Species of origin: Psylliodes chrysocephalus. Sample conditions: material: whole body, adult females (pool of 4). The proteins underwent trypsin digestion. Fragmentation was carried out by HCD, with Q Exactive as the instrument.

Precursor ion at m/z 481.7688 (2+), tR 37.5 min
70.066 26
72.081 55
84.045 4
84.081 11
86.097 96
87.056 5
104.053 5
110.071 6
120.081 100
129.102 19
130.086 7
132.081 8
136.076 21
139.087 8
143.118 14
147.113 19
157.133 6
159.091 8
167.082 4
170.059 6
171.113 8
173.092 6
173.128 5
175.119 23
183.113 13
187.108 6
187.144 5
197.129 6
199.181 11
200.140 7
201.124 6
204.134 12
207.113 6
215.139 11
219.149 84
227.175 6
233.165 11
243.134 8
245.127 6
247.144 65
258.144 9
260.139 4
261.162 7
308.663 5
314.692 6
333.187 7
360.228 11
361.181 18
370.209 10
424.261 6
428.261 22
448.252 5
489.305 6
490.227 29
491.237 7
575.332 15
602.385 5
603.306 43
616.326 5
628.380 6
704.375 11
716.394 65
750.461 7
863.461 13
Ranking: {"VFLLEGER": "confident, 99%"}
Mods: none; Chemical formula: C44H71N11O13; Monoisotopic mass: 961.5233 Da; Intensity explained: 63%; Cleavages seen: 6 of 7; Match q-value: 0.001; Observed mass: 961.523 Da
Identified fragments: 72.081: Imm-V; 84.045: Imm-E-H2O; 86.097: Imm-L/I; 120.081: Imm-F; 175.119: y1; 199.181: internal LL-CO; 215.139: internal LE-CO; 219.149: a2; 227.175: internal LL; 233.165: internal FL-CO; 243.134: internal LE; 247.144: b2; 261.162: internal FL; 360.228: b3; 361.181: y3; 490.227: y4; 603.306: y5; 716.394: y6; 863.461: y7